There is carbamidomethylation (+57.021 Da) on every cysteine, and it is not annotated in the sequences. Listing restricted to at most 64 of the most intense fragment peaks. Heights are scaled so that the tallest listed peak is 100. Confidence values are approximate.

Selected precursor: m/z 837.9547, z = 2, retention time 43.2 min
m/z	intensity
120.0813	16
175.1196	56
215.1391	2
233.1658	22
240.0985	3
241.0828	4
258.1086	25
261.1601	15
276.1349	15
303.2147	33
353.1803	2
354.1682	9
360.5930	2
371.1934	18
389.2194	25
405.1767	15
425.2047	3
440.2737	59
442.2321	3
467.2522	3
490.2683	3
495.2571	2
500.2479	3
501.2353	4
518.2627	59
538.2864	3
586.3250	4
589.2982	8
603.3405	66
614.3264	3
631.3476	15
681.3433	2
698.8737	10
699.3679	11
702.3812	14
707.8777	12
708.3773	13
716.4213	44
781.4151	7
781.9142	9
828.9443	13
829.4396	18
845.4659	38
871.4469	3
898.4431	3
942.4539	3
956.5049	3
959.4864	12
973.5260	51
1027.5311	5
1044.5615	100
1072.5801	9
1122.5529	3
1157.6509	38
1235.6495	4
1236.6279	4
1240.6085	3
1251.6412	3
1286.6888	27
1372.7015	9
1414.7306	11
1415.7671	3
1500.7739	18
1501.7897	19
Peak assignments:
y8	1044.5615
y4	603.3405
y3	440.2737
b4	518.2627
y1	175.1196
y7	973.5260
y5	716.4213
y9	1157.6509
y6	845.4659
y2	303.2147
y10	1286.6888
b3	389.2194
int. QE	258.1086
a2	233.1658
precursor-NH3++	829.4396
int. QEI	371.1934
Imm-F	120.0813
int. FQE	405.1767
b5	631.3476
int. FQ	276.1349
b2	261.1601
b6	702.3812
y11++ isotope	708.3773
precursor-H2O++	828.9443
b8	959.4864
y11++	707.8777
y11-NH3++	699.3679
y11-H2O++	698.8737
b9	1072.5801
b11	1372.7015
y12++ isotope	781.9142
y12++	781.4151
y8-NH3	1027.5311
b4-NH3	501.2353
a4	490.2683
int. QEIA	442.2321
int. QE-H2O	240.0985
y7-NH3	956.5049
b5-NH3	614.3264
b8-NH3	942.4539
b4-H2O	500.2479
int. QEI-H2O	353.1803
Candidates, best first: {"IFQEIAQELYHKR": 0.99}
Modifications: none
Molecular formula: C77H119N21O21
Calculated monoisotopic mass: 1673.8889 Da
Error: +3.5 ppm
Intensity explained: 89%
Cleavages seen: 12 of 12
Protein: Immunoglobulin superfamily member 6 (IGSF6, O95976)
Protein's organism: Homo sapiens
Measured neutral mass: 1673.895 Da
Residues the ladder does not order: none

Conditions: organism=Homo sapiens. Digest: trypsin. Fragmentation technique: HCD.